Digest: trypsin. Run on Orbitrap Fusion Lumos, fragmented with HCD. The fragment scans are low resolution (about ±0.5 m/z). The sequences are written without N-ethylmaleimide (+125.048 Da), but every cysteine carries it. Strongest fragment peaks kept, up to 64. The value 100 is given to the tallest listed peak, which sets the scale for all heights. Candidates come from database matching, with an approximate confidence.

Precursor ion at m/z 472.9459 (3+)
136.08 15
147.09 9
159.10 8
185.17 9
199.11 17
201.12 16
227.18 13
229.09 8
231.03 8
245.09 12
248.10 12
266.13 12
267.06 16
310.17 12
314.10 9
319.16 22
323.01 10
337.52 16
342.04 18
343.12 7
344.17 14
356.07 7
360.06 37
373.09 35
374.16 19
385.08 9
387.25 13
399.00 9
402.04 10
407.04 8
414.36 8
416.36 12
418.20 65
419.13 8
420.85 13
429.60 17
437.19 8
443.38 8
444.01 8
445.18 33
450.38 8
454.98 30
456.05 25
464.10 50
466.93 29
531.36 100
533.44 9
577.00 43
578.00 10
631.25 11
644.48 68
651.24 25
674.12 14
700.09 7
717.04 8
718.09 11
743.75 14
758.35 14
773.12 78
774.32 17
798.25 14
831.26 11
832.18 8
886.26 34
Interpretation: YYHIPVILVATK
Match confidence: 0.99
Could also be: -
Mods: none | Error: -1.3 ppm | Matched intensity: 48% | Observed mass: 1415.816 Da
Annotated peaks: Y immonium at 136.08 | y1 at 147.09 | y2-NH3 at 231.03 | y2 at 248.10 | y5²⁺ at 266.13 | y3 at 319.16 | y6²⁺ at 323.01 | b6²⁺ at 387.25 | y4 at 418.20 | y4+i at 419.13 | y8²⁺ at 420.85 | b7²⁺ at 444.01 | b3 at 464.10 | prec-H2O³⁺ at 466.93 | y5 at 531.36 | y6 at 644.48 | b5 at 674.12 | b6 at 773.12 | b6+i at 774.32 | b7 at 886.26